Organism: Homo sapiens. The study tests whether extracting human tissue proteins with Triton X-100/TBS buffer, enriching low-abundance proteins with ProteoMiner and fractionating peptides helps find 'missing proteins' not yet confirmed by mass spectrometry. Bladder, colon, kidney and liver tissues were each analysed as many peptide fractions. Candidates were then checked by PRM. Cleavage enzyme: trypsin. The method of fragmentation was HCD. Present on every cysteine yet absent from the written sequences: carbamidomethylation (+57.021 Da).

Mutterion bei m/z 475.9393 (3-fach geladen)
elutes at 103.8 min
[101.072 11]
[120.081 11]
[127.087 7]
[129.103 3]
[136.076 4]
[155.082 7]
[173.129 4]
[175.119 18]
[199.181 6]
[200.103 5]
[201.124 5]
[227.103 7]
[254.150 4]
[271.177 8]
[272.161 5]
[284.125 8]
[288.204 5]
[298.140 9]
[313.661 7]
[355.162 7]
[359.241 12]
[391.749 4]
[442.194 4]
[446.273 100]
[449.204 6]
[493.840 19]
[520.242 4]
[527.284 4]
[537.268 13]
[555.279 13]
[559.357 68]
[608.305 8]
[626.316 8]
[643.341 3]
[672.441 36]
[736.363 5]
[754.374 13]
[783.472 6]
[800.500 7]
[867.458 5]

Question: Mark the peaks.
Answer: y1 = 175.119, y2 = 288.204, y3 = 359.241, y4 = 446.273, y5 = 559.357, y6 = 672.441, y7 = 800.500, b2 = 155.082, b3 = 284.125, b4 = 355.162, b5 = 442.194, b6 = 555.279, b7 = 626.316, b8 = 754.374, b9 = 867.458, y2-NH3 = 271.177, y7-NH3 = 783.472, y7-H2O++ = 391.749, b6-H2O = 537.268, b7-H2O = 608.305, b8-H2O = 736.363, a2 = 127.087, a6 = 527.284, internal-SL-CO = 173.129, internal-AQ = 200.103, internal-SL = 201.124, internal-PE = 227.103, internal-ASL-H2O = 254.150, internal-ASL = 272.161, internal-PEA = 298.140, Q immonium = 101.072

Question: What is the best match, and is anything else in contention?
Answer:
1. GPEASLAQLISALR	99%